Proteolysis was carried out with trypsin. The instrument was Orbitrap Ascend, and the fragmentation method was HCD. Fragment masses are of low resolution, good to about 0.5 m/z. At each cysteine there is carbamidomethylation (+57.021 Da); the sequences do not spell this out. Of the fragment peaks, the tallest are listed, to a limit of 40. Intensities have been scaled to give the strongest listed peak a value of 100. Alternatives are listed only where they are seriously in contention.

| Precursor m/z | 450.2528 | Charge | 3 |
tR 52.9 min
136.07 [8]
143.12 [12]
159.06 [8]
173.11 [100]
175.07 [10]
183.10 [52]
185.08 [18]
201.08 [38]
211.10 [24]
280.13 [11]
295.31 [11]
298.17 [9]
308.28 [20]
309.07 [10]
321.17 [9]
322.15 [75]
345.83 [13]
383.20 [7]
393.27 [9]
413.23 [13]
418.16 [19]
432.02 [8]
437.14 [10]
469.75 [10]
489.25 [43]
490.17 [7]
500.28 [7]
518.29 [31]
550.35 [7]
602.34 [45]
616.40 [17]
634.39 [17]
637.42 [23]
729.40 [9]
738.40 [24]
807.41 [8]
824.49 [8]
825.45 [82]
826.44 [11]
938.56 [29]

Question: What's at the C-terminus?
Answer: It is arginine (R).

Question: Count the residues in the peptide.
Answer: It has 12 residues.

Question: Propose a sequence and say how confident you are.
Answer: SLLPLSTSLDHR[Label:13C(6)15N(4)] (near certain)

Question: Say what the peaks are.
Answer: 185.08 [y1]; 322.15 [y2]; 437.14 [y3]; 550.35 [y4]; 637.42 [y5]; 738.40 [y6]; 825.45 [y7]; 413.23 [y7^2]; 938.56 [y8]; 469.75 [y8^2]; 518.29 [y9^2]; 345.83 [y9^3]; 201.08 [b2]; 807.41 [y7-H2O]; 183.10 [b2-H2O]; 393.27 [b4-H2O]; 173.11 [a2]; 826.44 [y7 isotope]

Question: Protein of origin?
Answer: Gem-associated protein 5 (GEMIN5, Q8TEQ6), residues 847 to 858.

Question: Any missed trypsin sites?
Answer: It has none.

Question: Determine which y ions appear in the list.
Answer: y1, y2, y3, y4, y5, y6, y7, y8 and y9.